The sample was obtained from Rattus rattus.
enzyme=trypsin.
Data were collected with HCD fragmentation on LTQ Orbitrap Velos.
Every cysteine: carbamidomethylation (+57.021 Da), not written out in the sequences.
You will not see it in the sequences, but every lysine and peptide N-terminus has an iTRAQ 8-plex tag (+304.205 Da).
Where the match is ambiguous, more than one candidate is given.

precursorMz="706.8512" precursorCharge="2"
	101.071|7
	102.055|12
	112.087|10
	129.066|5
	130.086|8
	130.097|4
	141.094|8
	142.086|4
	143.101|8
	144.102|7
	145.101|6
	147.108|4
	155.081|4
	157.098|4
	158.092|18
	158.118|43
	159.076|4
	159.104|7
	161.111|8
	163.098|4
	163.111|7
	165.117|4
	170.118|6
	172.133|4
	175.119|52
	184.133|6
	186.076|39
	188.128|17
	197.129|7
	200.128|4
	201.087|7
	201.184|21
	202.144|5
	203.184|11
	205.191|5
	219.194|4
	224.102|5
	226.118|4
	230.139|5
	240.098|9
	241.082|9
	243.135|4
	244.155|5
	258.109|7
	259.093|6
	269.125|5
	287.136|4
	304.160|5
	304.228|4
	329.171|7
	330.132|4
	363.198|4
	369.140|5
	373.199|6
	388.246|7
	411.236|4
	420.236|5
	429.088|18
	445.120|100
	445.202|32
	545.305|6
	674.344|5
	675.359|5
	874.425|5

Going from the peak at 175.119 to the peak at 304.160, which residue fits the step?
The residue matching the gap of 129.041 is glutamate (E), residue mass 129.043.

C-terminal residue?
Arginine [R].

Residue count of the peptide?
It has 9 residues.

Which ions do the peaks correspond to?
y1 175.12 | y2 304.16 | y4 545.31 | y5 674.34 | y7 874.43 | y1-NH3 158.09 | y2-NH3 287.14 | b4-CH4SO 675.36 | immonium Q 101.07 | immonium E 102.06 | immonium R-NH3 112.09

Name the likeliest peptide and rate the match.
#1 M(+15.99)SAEEQLER: 99%

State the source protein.
Pleckstrin homology domain containing A7 (Plekha7, A0A8I6A1V7, Rattus norvegicus), residues 1087 to 1095; it is shared, with other genes numbering 1.